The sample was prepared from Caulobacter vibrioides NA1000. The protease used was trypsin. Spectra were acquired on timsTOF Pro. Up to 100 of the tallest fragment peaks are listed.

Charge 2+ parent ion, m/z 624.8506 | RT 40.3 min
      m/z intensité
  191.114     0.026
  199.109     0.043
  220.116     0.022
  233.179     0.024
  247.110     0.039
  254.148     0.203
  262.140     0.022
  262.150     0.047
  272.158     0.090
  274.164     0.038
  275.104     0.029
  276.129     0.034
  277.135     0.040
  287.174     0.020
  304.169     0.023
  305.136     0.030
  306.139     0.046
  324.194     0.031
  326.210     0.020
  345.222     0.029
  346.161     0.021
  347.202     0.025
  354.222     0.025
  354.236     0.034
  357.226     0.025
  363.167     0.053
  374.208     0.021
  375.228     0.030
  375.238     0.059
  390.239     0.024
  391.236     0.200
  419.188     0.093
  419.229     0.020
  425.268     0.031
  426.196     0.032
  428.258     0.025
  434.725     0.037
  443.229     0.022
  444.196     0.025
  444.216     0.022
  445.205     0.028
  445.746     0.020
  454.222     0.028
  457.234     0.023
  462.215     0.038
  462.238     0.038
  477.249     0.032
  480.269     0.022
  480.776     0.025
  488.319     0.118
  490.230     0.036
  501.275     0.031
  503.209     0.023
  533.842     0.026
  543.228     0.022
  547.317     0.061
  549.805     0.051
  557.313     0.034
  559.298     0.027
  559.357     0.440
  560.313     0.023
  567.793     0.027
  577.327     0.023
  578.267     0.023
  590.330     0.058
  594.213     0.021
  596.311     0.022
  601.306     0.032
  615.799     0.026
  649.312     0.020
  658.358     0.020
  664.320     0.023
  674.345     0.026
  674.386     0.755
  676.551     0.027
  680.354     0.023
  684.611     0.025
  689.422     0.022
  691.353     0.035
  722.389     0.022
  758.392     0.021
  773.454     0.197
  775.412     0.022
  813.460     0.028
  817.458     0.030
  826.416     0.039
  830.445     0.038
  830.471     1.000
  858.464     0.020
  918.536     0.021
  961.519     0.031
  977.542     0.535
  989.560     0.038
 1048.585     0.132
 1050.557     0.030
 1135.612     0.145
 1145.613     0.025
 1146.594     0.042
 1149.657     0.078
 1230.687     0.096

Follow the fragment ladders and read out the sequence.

Neutral mass 1247.687 Da (precursor m/z 624.8506, 2+).

Series: y; read from: C-terminus; start: water plus a proton (19.018):
y2 262.150: +243.132 = possibly D + K, or R + S
y3 375.238: +113.088 = L/I
y4 488.319: +113.081 = L/I
y5 559.357: +71.038 = A
y6 674.386: +115.029 = D
y7 773.454: +99.068 = V
y8 830.471: +57.017 = G
y9 977.542: +147.071 = F
y10 1048.585: +71.043 = A
y11 1135.612: +87.027 = S
MH+ minus the last y ion: 113.08 = L/I

b series, reading in from the N-terminus, initial value a proton (1.007):
b(n) 272.158: +271.151 = a gap of unknown composition
b(n) 419.229: +147.071 = F

Combined: LSAFGVDALL<gap 243.132>. These steps give only the mass of each gap. Read L as L or I.

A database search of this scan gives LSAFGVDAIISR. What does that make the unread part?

SR weighs 243.133, for the gap of 243.132.
Peptide mass: 1247.687 Da (calculated).

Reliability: 0.99
Fragment assignments: 254.148 [b3-H2O], 262.150 [y2], 272.158 [b3], 357.226 [y3-H2O], 363.167 [int(SAFG)], 375.238 [y3], 391.236 [a4], 419.229 [b4], 480.269 [y9-H2O++], 488.319 [y4], 557.313 [b6-H2O], 559.298 [y11-H2O++], 559.357 [y5], 674.386 [y6], 773.454 [y7], 813.460 [y8-NH3], 830.471 [y8], 977.542 [y9], 1048.585 [y10], 1135.612 [y11]